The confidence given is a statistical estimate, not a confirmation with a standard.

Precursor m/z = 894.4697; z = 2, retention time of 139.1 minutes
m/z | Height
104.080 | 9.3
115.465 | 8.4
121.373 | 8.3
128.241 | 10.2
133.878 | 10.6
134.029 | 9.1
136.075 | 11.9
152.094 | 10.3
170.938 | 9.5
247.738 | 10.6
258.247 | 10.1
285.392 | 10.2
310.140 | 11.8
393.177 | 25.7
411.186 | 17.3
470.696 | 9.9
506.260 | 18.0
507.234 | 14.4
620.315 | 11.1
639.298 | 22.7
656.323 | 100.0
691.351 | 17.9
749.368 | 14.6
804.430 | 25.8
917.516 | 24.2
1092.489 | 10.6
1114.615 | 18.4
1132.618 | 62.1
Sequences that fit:
1. GGGPTHLAILSQPPDTIN 90%
Mods: none
Calculated mass: 1786.9214 Da
Precursor mass error: +1.9 ppm
Bond coverage: 6 of 17
Measured neutral mass: 1786.925 Da
Termini: one end was not made by the enzyme
Annotated peaks:
ion	m/z
y(6)	656.323
b(6)	507.234
b(7)	620.315
b(8)	691.351
b(9)	804.430
b(10)	917.516
b(12)	1132.618
y(6)-NH3	639.298
b(12)-H2O	1114.615
internal PPD	310.140
internal PPDT	411.186

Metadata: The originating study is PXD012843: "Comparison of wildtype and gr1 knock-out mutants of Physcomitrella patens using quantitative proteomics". The sample material stems from Physcomitrium patens. Digestion: trypsin. How were the spectra acquired? On Q Exactive, using HCD.